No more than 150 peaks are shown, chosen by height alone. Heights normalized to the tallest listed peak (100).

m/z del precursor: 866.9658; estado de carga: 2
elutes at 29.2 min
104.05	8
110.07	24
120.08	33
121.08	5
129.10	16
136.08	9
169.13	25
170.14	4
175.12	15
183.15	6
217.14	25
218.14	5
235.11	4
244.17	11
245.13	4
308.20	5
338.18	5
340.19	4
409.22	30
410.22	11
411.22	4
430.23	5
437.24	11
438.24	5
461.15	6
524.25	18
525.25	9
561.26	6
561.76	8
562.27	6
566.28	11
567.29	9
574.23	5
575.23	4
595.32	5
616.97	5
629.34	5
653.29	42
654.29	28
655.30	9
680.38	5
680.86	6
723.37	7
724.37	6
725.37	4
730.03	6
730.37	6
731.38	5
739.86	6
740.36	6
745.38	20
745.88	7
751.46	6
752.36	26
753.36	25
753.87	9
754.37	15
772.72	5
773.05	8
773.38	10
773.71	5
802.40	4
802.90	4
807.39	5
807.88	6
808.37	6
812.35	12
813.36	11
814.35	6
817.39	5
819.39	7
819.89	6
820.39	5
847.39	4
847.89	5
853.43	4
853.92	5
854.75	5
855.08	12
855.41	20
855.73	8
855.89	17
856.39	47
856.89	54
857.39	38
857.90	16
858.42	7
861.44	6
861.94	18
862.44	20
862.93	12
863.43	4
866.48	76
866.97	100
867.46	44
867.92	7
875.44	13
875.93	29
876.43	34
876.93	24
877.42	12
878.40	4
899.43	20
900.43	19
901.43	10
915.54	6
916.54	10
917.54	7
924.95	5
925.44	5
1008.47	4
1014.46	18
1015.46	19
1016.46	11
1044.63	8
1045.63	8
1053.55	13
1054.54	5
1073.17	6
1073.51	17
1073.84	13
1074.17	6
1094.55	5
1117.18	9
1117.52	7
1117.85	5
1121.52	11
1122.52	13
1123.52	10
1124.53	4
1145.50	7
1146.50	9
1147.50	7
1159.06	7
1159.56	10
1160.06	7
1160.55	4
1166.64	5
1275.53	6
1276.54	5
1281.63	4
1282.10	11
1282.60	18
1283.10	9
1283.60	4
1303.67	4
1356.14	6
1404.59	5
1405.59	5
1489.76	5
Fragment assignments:
110.07,imm. H
120.08,imm. F
121.08,imm. F iso1
129.10,y1-H2O
244.17,y2
430.23,y4
680.38,y6
680.86,b11(2+)
745.38,b12(2+)
745.88,b12(2+) iso1
866.97,parent(2+)
867.46,parent(2+) iso1
1053.55,b8
1166.64,b9
1489.76,b12
Match: FIRFQFVDIHGEPK
Confidence: 90%
Mods: none; Molecular formula: C83H121N21O20; Cleavages seen: 5 of 13; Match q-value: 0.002; Source protein: Glutamine synthetase (glnA, O59648); Species: Methanococcus maripaludis; Neutral mass: 1731.917 Da; Residues the ladder does not order: F1-D8, P13-K14
Likely co-fragmented peptide: IMGHRQPGEDYKTVHPPLEEMDFVEDYAR (4+), giving y1 175.12, b2 245.13, y3 409.22, y4 524.25, b5 595.32, y5 653.29, b6 723.37, y6 752.36, y7 899.43, y8 1014.46, b10 1121.52

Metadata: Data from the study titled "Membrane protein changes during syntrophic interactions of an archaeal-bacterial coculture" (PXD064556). The study covers Nitratidesulfovibrio vulgaris str. Hildenborough and Methanococcus maripaludis S2. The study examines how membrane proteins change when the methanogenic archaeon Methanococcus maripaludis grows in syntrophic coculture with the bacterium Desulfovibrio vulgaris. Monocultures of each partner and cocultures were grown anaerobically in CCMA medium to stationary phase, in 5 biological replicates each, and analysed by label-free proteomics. Sample details: treatment: monoculture; material: whole cells; medium: CCMA medium, anaerobic, 37 °C; time: stationary phase. Peptides were produced with trypsin as the protease. MS/MS on Orbitrap Exploris 480, fragmentation by HCD.